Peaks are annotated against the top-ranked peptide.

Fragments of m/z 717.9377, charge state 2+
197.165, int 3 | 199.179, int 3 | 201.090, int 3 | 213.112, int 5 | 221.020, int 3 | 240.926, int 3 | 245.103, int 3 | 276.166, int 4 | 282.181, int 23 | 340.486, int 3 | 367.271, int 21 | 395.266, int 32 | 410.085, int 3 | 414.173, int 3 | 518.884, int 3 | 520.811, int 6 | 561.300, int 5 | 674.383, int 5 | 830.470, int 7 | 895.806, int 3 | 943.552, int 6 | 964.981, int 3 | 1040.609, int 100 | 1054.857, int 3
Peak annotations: none
Peptide call: no confident match
Observed mass: 1433.861 Da

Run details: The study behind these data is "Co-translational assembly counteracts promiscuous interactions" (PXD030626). The sample was sourced from Saccharomyces cerevisiae. Conditions of this sample: material: affinity pull-down eluate. The protein sample was treated with trypsin for digestion. The instrument was Orbitrap Fusion Lumos. The software merged each recognised isotope cluster into one peak at charge 1.